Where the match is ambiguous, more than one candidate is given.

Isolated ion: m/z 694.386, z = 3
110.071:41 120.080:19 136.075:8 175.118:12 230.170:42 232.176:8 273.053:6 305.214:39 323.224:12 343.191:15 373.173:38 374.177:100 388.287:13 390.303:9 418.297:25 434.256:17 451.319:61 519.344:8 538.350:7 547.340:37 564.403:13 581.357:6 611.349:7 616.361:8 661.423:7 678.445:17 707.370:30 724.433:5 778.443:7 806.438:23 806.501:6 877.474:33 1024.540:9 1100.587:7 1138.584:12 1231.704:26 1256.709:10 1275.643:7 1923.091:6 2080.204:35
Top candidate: (tmtpro)-LEC(cam)VAFNHQNLK(tmtpro)
Est. probability: 0.99
Modifications: a TMTpro tag on the N-terminus, carbamidomethylation on C3 and a TMTpro tag on K12
Elemental formula: C80[13C]14H151N21[15N]4O25S
Calculated mass: 2080.1385 Da
Share of listed intensity explained: 51%
Organism: Mus musculus
Annotation: 110.071 is immonium H, 120.080 is immonium F, 305.214 is whole tag, 390.303 is a1, 418.297 is b1, 451.319 is y1, 519.344 is a2, 547.340 is b2, 564.403 is y2, 661.423 is y3-NH3, 678.445 is y3, 707.370 is b3, 778.443 is a4, 806.438 is b4, 806.501 is y4, 877.474 is b5, 1024.540 is b6, 1138.584 is b7, 1275.643 is b8

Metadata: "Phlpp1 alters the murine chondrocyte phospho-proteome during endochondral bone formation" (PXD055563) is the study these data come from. The sample is from Mus musculus. Sample conditions: material: chondrocytes; extract: total protein (unenriched); fraction: 11. The digest was prepared with trypsin. The peptides were measured on Orbitrap Fusion Lumos.